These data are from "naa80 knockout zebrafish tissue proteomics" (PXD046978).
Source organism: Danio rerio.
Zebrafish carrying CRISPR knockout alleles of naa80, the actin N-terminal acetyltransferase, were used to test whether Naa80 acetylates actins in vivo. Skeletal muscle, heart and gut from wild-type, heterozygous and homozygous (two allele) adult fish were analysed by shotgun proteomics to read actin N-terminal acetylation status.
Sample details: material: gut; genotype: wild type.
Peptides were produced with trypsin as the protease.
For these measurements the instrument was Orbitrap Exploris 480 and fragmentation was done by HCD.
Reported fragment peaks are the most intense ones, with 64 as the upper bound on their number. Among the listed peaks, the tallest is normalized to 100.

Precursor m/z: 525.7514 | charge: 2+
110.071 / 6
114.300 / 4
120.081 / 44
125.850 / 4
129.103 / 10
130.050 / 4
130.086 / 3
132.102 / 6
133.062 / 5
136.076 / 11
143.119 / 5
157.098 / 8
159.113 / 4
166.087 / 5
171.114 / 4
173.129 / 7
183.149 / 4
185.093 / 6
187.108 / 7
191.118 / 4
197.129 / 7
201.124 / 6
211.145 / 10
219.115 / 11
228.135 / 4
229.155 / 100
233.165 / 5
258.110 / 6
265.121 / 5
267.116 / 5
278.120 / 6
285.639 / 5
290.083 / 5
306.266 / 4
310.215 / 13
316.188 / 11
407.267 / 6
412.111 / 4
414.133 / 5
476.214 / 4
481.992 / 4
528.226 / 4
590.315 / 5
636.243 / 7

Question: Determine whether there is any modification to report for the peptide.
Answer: Yes. Present: carbamidomethylation on C5.

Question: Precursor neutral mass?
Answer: Taking the proton mass 1.00728 off the m/z and then multiplying by 2 gives 1049.488 Da.

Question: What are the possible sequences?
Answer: FAQEC[+57.0215]VSPL
Probability: 99%
Other candidates: nothing close

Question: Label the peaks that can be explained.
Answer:
120.08 imm(F)
132.10 y1
157.10 internal SP-CO
159.11 internal VS-CO
185.09 internal SP
187.11 internal VS
191.12 a2
211.15 y2-H2O
219.12 b2
229.16 y2
258.11 internal QE
290.08 internal EC[+57.0215]
316.19 y3
476.21 b4
636.24 b5

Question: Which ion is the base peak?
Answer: m/z 229.155, ion y2, the last 2 residues (PL), charge 1+.

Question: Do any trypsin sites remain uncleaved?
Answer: No site was missed.